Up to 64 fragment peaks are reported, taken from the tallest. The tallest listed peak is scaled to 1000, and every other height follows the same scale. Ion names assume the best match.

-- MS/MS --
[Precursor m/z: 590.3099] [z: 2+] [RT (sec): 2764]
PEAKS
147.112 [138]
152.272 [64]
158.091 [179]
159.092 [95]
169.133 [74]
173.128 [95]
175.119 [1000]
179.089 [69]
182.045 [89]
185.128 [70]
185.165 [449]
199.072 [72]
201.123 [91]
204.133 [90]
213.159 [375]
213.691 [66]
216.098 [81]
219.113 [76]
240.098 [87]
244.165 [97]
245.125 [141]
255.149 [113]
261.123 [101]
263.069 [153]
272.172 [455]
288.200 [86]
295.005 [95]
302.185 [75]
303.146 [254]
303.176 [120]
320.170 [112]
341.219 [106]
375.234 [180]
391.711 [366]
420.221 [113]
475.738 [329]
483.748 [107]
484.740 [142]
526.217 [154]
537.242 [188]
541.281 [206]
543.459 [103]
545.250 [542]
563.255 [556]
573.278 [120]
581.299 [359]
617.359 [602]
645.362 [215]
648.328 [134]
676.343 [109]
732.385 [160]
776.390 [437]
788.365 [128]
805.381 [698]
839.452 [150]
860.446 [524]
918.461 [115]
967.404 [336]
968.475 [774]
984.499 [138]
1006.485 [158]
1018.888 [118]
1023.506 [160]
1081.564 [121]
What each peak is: y1 175.119; b6 805.381; y5 617.359; b4 563.255; b4-H2O 545.250; y7 860.446; p-H2O²⁺ 581.299; b2-NH3 303.146; y3 375.234; y1-NH3 158.091; y6 732.385; y2-NH3 245.125; b7 918.461; b2 320.170; b5 676.343; int. LS-CO 173.128; int. LS 201.123
Peptide matches:
* YRQDLELSR 0.99
Modifications: none
Chemical formula: C50H82N16O17
Calculated mass: 1178.6044 Da
Precursor mass error: +0.7 ppm
Protein: Nucleotide exchange factor SIL1 (Sil1, Q6P6S4)
Location: 416-424
Species: Rattus norvegicus
Residues whose order the peaks leave open: Y1-R2

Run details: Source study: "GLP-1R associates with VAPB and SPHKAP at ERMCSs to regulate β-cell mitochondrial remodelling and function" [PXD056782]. Taxon: Rattus norvegicus. Experimental condition: material: beta cell line (insulinoma cells); extract: anti-FLAG co-immunoprecipitate, on-bead tryptic digest. Proteins were cut into peptides with trypsin. Data were collected with HCD fragmentation on Q Exactive.